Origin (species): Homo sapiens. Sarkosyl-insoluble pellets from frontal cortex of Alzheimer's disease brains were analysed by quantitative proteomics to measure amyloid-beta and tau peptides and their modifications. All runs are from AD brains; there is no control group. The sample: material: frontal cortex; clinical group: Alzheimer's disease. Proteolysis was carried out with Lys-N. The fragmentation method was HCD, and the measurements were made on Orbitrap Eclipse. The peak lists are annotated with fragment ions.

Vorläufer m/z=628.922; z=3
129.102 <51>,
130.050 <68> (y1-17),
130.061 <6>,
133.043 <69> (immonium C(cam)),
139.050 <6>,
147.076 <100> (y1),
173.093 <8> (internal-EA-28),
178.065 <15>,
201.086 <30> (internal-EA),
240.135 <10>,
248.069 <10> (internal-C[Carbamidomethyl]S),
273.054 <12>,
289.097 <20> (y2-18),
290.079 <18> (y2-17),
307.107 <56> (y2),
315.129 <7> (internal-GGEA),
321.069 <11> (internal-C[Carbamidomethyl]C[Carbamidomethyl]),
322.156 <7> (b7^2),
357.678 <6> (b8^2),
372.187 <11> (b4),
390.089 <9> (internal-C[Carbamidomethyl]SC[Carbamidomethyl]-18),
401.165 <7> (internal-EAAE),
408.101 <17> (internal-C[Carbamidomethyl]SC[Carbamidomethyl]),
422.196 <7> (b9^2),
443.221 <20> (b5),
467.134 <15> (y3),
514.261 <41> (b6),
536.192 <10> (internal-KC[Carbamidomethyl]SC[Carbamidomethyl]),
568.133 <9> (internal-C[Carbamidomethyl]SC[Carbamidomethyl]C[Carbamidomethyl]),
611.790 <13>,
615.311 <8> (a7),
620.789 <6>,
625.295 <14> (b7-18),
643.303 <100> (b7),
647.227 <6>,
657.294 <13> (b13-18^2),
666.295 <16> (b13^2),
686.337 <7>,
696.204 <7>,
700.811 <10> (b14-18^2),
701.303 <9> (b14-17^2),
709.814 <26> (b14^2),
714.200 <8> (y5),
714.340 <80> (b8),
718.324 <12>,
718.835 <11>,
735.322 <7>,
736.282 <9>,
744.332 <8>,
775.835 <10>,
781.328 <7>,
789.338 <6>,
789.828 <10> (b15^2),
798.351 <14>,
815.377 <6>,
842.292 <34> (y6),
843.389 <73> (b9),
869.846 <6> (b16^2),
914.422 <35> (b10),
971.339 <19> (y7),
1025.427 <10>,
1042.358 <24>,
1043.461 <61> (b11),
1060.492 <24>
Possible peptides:
#1 KGGEAAEAEAEKC[Carbamidomethyl]SC[Carbamidomethyl]C[Carbamidomethyl]Q, 0.99
Molecular formula: C71H117N23O31S3
Backbone bonds with an ion: 13 of 16
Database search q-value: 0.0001
Protein: Metallothionein-3 (MT3, P25713)
Position in protein: 52-68
Organism: Homo sapiens